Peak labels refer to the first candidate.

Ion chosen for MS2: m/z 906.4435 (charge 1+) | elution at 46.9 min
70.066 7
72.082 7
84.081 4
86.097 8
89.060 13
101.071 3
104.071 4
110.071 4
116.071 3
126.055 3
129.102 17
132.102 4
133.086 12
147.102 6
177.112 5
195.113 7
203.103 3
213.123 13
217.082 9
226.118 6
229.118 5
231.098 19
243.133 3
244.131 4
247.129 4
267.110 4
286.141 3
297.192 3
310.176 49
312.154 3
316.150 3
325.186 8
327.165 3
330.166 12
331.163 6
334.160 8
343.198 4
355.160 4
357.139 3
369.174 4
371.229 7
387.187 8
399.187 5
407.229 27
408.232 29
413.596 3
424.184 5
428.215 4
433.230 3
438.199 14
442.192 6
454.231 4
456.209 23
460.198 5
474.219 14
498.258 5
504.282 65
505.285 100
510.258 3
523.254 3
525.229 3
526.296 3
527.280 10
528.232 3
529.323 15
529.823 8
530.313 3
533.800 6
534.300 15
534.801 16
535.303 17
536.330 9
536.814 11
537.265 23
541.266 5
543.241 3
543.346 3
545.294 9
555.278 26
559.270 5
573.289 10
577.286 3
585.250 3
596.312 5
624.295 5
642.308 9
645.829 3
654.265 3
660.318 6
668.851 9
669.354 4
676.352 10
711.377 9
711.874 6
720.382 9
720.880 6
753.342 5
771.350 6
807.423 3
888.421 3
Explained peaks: 247.129 is y2 +EV, 334.160 is y3 +S, 433.230 is y4 +V, 577.286 is y6 +GS, 676.352 is y7 +V, 231.098 is b2 +TE, 330.166 is b3 +V, 387.187 is b4 +G, 474.219 is b5 +S, 573.289 is b6 +V, 660.318 is b7 +S, 229.118 is y2-H2O, 316.150 is y3-H2O, 559.270 is y6-H2O, 369.174 is b4-H2O, 456.209 is b5-H2O, 555.278 is b6-H2O, 642.308 is b7-H2O, 771.350 is b8-H2O, 203.103 is a2, 545.294 is a6, 72.082 is imm(V)
Candidates, best first:
1) TEVGSVSEV (confidence 99%)
Chemical formula: C37H63N9O17
Precursor mass error: +2.2 ppm
Intensity explained: 21%
Bonds covered: 6 of 8
Taxon: Homo sapiens
Observed mass: 905.436 Da

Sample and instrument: Material from Homo sapiens was analysed. Enzyme field: none; sample not digested. These are HCD spectra acquired on Q Exactive.